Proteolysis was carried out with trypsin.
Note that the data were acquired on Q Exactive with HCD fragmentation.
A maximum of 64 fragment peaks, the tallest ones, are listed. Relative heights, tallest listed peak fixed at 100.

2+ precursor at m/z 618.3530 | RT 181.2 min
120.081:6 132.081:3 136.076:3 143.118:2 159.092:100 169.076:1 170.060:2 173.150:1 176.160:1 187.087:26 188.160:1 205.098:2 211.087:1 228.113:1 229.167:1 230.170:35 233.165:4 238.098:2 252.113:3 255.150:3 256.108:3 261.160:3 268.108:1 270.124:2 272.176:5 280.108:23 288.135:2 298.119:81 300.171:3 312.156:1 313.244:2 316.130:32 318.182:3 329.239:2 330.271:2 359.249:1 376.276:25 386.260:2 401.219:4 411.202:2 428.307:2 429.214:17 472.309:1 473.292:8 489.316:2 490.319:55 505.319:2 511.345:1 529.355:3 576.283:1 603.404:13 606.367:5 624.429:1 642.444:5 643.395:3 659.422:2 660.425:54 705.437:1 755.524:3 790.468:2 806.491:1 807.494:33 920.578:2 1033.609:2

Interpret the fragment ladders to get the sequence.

At charge 2+, a precursor m/z of 618.3530 gives a neutral mass of 1234.691 Da.

y-ion series, C-terminus onward, starting at 19.018 (water plus a proton):
y1 376.276: +357.258 = K(+229.16)
y2 490.319: +114.043 = N
y3 603.404: +113.085 = L/I
y4 660.425: +57.021 = G
y5 807.494: +147.069 = F
y6 920.578: +113.084 = L/I
Gap from the last y ion to MH+: 315.12 = perhaps E + W (order unknown)

b ions in order from the N-terminus, measured from a proton (1.007):
b2 316.130: +315.123 = perhaps E + W (order unknown)
b3 429.214: +113.084 = L/I
b4 576.283: +147.069 = F

These steps get as far as [315.123]LFGLNK[TMT6plex], leaving the gaps open. Mass does not tell L from I, so L stands for either.

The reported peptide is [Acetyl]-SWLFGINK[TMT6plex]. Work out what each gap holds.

[Acetyl]-SW accounts for the 315.123 gap (calc. 315.122).
Calculated mass 1234.691 Da; observed 1234.691 Da.

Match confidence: 0.99
Peak labels:
ion	m/z
immonium W	159.092
b2-H2O	298.119
y2	490.319
y4	660.425
intact tag	230.170
y5	807.494
b2	316.130
y1	376.276
b3	429.214
y3	603.404
y2-NH3	473.292
immonium F	120.081
internal WL-CO	272.176
a3	401.219
internal LF-CO	233.165
internal LFG	318.182
internal LF	261.160
y4-NH3	643.395
internal WL	300.171
y5-NH3	790.468
a2	288.135
y6	920.578
internal FG	205.098
b3-H2O	411.202
b4	576.283
y1-NH3	359.249
y2-H2O	472.309